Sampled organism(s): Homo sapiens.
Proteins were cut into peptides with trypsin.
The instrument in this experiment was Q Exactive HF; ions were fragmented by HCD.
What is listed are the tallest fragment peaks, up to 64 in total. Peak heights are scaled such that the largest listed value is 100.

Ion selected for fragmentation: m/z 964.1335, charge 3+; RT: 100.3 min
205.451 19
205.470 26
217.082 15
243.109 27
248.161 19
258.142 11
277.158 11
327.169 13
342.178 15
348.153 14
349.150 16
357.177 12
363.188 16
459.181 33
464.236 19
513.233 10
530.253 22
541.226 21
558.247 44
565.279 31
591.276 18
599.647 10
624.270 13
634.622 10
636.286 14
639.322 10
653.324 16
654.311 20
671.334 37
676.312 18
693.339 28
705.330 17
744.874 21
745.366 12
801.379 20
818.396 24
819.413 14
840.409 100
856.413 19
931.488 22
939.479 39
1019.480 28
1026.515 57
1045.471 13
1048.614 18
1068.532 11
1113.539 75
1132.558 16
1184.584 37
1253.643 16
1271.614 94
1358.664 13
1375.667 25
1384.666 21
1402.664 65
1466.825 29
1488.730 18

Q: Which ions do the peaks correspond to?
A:
248.16	y2 +TK
363.19	y3 +D
464.24	y4 +T
565.28	y5 +T
693.34	y6 +Q
840.41	y7 +F
939.48	y8 +V
1026.52	y9 +S
1113.54	y10 +S
1184.58	y11 +A
1271.61	y12 +S
1402.66	y13 +M
217.08	b2 +SE
459.18	b4 +NQ
558.25	b5 +V
671.33	b6 +L
856.41	b8 +GQ
1019.48	b9 +Y
1132.56	b10 +I
1375.67	b12 +EN
1488.73	b13 +L
676.31	y6-NH3
1384.67	y13-H2O
541.23	b5-NH3
653.32	b6-H2O
654.31	b6-NH3
530.25	a5
243.11	int(NQ)
342.18	int(NQV)
349.15	int(GQY)
357.18	int(IEN)

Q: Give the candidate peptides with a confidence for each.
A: SENQVLGQYIENLMSASSVFQTTDTK (confidence 99%)